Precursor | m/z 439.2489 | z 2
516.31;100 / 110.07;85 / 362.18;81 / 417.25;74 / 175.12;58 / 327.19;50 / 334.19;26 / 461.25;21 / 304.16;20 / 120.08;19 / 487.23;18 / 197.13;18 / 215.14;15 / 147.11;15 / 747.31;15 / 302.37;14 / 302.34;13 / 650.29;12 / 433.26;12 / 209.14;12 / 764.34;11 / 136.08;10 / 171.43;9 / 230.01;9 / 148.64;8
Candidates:
* [-17.0265]-QLHVLER	near certain
Elemental formula: C39H64N12O11
Theoretical neutral mass: 876.4818 Da
Error: +1.7 ppm
Intensity explained: 75%
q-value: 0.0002
Organism: Saccharomyces cerevisiae
Precursor neutral mass: 876.483 Da
Order taken from the database: Q1-L2
Fragment ions: 110.07 -> immonium H; 175.12 -> y1; 197.13 -> a2; 304.16 -> y2; 327.19 -> y5 2+; 334.19 -> a3; 362.18 -> b3; 417.25 -> y3; 433.26 -> a4; 461.25 -> b4; 516.31 -> y4

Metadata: The biological material was derived from Saccharomyces cerevisiae. Recorded for this sample: material: isolated mitochondria; extract: digitonin-solubilised protein complexes, blue native gel slice; fraction: gel slice 113. The digestion used trypsin. Measured on Orbitrap Exploris 480.